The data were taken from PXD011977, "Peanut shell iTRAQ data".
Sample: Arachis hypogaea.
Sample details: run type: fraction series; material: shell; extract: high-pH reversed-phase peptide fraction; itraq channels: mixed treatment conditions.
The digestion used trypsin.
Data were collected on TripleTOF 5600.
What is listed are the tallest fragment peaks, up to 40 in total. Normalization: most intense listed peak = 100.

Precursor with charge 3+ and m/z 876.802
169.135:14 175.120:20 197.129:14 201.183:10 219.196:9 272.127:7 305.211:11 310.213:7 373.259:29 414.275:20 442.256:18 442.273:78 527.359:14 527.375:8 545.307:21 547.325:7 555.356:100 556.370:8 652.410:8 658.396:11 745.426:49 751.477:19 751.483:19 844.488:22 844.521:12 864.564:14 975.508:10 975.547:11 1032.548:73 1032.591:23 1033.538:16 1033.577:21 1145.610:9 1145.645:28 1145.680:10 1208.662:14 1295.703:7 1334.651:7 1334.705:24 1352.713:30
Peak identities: 175.12 [y1 +R], 373.26 [y3 +VV], 545.31 [y5 +GD], 658.40 [y6 +I], 745.43 [y7 +S], 844.49 [y8 +V], 975.55 [y9 +M], 1032.55 [y10 +G], 1145.65 [y11 +I], 442.27 [b1 +[iTRAQ8plex]-H], 555.36 [b2 +I], 652.41 [b3 +P], 751.48 [b4 +V], 864.56 [b5 +I], 547.33 [b7(2+) +ND], 1208.66 [b8 +D], 1295.70 [b9 +S], 1352.71 [b10 +G], 1334.71 [b10-H2O], 1033.54 [b17-H2O(2+)], 414.28 [a1], 527.36 [a2], 169.14 [int. PV-CO], 197.13 [int. PV], 272.13 [int. GDV], 310.21 [int. IPV]
Rank 1: [iTRAQ8plex]-HIPVINDDSGMIGMVSIGDVVR (very high, 99%)
Elemental formula: C106[13C]7H190N31[15N]O35S2
Calculated monoisotopic mass: 2627.3718 Da
Intensity explained: 79%
Bond coverage: 18 of 21
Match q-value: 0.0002
Protein: CBS domain-containing protein (Ahy_B07g087366, A0A444YBV0)
Observed mass: 2627.384 Da
Order not fixed by the main ion series: N6-D7, G18-D19